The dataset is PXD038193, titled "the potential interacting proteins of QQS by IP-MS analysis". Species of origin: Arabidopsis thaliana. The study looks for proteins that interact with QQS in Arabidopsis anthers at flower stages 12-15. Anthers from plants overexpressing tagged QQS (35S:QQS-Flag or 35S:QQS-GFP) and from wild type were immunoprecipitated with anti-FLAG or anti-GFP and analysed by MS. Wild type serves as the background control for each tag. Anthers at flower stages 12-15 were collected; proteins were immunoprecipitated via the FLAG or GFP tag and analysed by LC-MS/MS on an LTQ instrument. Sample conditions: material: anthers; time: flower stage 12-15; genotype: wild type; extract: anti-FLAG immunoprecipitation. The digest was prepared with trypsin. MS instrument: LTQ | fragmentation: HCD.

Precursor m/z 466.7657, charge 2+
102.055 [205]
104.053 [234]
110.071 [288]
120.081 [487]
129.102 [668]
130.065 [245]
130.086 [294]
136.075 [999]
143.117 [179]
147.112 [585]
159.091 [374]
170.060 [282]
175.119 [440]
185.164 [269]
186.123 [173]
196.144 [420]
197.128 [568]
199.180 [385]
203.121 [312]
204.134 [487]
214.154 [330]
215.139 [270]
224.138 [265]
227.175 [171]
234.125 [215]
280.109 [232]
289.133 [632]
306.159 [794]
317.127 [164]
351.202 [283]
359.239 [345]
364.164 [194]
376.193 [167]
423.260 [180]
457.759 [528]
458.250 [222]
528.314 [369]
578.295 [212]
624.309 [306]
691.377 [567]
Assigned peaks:
y1 +K	147.112
y6	528.314
y7 +Y	691.377
y1-H2O	129.102
y1-NH3	130.086
b2-H2O	224.138
a2	214.154
precursor-H2O^2	457.759
precursor-NH3^2	458.250
Imm-Y	136.075
Candidate sequences: {"QLYGGLGPK": 0.90}
Modifications: none
Chemical formula: C43H69N11O12
Mass error: +4.4 ppm
Explained intensity: 34%
Measured neutral mass: 931.517 Da